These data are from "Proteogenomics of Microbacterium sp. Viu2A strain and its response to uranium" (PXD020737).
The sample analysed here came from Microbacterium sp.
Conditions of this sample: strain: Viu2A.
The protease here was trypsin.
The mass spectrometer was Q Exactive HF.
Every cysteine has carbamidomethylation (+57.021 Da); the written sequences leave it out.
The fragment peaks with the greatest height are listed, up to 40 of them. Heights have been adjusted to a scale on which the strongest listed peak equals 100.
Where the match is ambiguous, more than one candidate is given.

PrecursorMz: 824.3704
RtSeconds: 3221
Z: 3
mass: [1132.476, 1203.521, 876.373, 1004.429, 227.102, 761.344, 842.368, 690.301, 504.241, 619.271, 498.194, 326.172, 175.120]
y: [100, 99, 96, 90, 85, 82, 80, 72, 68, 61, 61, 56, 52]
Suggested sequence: DGGGGTASAPAPEVTAQQDAADEAER (fairly high)
PTMs: none; Chemical formula: C98H155N31O44; Monoisotopic mass: 2470.0844 Da; Explained intensity: 100%; Neutral mass: 2470.089 Da
Fragment ions: 175.120 [y1], 227.102 [PE internal], 326.172 [PEV internal], 498.194 [b7-18], 504.241 [y4], 619.271 [y5], 690.301 [y6], 761.344 [y7], 842.368 [b11], 876.373 [y8], 1004.429 [y9], 1132.476 [y10], 1203.521 [y11]